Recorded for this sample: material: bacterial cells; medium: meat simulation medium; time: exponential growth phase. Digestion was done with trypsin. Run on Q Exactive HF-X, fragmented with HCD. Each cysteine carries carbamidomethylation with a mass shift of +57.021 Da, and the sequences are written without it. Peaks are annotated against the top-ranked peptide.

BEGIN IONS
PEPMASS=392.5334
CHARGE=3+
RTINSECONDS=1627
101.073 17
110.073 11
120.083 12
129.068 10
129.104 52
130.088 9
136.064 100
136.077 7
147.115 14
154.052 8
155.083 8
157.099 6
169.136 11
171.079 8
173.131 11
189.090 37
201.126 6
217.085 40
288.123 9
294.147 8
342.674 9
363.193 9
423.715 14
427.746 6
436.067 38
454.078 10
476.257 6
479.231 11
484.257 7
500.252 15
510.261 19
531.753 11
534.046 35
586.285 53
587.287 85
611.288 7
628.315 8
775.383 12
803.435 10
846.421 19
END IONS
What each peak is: imm Q = 101.073, imm H = 110.073, imm F = 120.083, y1-H2O = 129.104, y1-NH3 = 130.088, y1 = 147.115, a2 = 173.131, b2 = 201.126, internal SEA = 288.123, y3 = 363.193, y7++ = 423.715, y8-H2O++ = 479.231, y4 = 500.252, y9++ = 531.753, y5-NH3 = 611.288, y5 = 628.315, y6 = 775.383, y7 = 846.421
Peptide: LSEAFQHSEK - 0.99
Calculated mass: 1174.5619 Da | Intensity explained: 32% | Backbone bonds with an ion: 8 of 9 | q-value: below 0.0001 | Source protein: Fructose-1,6-bisphosphatase class 3 (fbp, A0AAW8R9Z4) | Organism: Carnobacterium divergens